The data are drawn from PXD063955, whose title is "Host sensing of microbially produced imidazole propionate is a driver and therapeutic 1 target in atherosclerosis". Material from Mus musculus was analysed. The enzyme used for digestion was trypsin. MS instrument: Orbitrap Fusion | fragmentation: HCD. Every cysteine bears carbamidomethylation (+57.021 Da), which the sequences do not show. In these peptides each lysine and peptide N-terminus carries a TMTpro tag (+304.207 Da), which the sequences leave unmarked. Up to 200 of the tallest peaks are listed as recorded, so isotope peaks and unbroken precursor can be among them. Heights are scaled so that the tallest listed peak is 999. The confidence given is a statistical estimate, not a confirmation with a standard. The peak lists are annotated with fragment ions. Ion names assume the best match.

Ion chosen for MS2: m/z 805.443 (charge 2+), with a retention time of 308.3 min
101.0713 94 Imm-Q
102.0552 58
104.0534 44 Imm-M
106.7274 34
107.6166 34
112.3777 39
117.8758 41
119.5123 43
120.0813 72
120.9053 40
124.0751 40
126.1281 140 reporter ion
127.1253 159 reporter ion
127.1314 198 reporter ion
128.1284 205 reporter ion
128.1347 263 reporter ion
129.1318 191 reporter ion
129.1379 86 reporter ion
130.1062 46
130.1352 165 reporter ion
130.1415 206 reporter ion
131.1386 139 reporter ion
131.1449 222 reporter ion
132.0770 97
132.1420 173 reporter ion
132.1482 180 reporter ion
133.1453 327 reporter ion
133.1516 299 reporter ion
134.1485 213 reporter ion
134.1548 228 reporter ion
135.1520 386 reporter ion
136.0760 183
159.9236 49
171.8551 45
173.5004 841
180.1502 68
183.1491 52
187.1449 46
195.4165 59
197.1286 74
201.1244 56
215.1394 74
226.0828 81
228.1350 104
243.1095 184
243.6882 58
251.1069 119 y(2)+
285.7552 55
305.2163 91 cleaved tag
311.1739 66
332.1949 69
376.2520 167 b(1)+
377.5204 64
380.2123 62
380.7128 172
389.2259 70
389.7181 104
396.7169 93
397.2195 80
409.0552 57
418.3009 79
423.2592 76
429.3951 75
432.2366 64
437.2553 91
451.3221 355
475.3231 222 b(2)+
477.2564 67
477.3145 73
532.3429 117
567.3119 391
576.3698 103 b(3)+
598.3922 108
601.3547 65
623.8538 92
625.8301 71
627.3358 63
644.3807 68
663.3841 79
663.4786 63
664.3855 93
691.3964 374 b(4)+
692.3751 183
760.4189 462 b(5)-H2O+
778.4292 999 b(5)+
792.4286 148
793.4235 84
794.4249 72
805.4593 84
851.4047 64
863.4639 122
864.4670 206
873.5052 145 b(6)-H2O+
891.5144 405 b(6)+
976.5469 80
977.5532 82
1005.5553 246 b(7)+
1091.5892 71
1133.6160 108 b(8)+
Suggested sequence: AVTDSINQLITM
Confidence: 99%
Molecular formula: C63[13C]7H121N15[15N]2O23S | Bond coverage: 9 of 11 | Measured neutral mass: 1608.871 Da | Peptide ends: one end was not made by the enzyme | Order not shown by the fragments: T11-M12